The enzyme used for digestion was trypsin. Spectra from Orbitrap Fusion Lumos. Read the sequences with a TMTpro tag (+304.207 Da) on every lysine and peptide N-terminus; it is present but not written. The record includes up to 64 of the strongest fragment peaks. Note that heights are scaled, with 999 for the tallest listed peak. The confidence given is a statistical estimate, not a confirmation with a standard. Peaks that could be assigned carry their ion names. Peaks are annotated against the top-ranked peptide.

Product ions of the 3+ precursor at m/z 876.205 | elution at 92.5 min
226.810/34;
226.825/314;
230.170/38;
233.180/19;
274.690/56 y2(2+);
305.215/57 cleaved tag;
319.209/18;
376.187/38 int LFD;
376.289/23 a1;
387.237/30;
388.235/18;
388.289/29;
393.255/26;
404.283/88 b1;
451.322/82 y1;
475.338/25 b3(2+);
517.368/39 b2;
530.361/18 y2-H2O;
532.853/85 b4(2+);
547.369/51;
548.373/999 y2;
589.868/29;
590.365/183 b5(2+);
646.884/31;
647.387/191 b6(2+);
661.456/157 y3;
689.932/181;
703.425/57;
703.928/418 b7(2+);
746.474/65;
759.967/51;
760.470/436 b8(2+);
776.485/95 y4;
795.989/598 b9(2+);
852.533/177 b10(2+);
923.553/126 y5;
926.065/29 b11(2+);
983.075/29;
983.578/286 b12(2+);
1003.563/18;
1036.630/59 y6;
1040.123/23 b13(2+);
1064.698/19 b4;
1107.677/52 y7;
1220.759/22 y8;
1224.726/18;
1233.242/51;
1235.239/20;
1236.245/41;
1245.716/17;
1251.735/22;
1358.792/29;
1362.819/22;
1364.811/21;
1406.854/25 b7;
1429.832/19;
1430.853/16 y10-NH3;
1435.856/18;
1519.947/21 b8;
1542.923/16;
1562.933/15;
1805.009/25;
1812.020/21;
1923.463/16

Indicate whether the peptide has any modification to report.
No modification to report.

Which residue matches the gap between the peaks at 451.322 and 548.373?
Gap: 97.051 | Match: proline (P) | Residue mass: 97.053

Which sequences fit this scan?
  VLKDDNLLALFDIPK | firm, 99%

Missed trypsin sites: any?
1 missed, following K3.

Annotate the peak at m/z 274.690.
Assignment for m/z 274.690: y2(2+), i.e. the last 2 residues (PK), charge 2+.

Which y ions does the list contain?
y1, y2, y3, y4, y5, y6, y7 and y8.